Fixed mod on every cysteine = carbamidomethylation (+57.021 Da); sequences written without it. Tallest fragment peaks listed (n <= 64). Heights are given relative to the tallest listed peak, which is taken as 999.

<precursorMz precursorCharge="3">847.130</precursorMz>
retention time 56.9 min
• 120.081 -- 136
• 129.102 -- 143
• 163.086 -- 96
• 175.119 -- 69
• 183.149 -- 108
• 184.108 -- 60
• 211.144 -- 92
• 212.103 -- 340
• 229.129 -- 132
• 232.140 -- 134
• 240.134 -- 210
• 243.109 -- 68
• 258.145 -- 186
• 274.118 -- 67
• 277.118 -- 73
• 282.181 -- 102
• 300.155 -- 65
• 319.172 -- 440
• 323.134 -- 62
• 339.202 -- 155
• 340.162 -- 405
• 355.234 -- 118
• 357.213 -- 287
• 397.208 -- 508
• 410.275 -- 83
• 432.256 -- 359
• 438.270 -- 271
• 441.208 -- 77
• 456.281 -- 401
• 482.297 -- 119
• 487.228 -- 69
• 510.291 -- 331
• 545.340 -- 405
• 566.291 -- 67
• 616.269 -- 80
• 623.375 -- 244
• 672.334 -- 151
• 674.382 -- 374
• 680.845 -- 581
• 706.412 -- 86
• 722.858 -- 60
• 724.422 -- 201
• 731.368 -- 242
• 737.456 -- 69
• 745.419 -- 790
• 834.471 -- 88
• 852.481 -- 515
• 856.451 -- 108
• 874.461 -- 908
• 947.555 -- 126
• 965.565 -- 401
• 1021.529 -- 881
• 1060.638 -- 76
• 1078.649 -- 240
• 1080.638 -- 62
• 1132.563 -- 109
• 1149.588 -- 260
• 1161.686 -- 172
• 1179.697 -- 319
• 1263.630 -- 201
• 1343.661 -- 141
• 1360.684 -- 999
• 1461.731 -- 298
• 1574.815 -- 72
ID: EKVVPLADIITPNQFEAELLSGR (confidence 0.99)
Modified residues: none | Elemental formula: C114H187N29O36 | Theoretical neutral mass: 2538.3694 Da | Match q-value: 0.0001 | Protein match: Pyridoxal kinase (PDXK, O00764) | Location: 138-160 | Organism: Homo sapiens | Measured neutral mass: 2538.368 Da | Residues whose order the peaks leave open: E1-K2, P5-A7
Ions assigned:
120.08 imm F
175.12 y1
183.15 internal PL-CO
184.11 internal PN-CO
211.14 internal PL
212.10 internal PN
232.14 y2
240.13 b2-H2O
243.11 internal NQ
258.15 b2
277.12 internal FE
282.18 internal PLA
300.16 internal LAD
319.17 y3
339.20 b3-H2O
340.16 internal PNQ
357.21 b3
397.21 internal PLAD
432.26 y4
438.27 b4-H2O
441.21 internal TPNQ
456.28 b4
487.23 internal PNQF
510.29 internal PLADI
545.34 y5
566.29 y10-H2O++
616.27 internal PNQFE
623.38 internal PLADII
672.33 y12-NH3++
674.38 y6
680.85 y12++
722.86 y13-NH3++
731.37 y13++
737.46 b7
745.42 y7
834.47 b8-H2O
852.48 b8
856.45 y8-H2O
874.46 y8
947.56 b9-H2O
965.57 b9
1021.53 y9
1060.64 b10-H2O
1078.65 b10
1132.56 y10-NH3
1149.59 y10
1161.69 b11-H2O
1179.70 b11
1263.63 y11
1343.66 y12-NH3
1360.68 y12
1461.73 y13
1574.82 y14

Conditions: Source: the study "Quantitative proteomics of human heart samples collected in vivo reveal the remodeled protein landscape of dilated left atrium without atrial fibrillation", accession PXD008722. In terms of species, the sample is from Homo sapiens. Sample details: material: right atrium biopsy; clinical group: mitral valve regurgitation; fraction: 3. enzyme=trypsin. The measurements used Q Exactive as the mass spectrometer and HCD for fragmentation.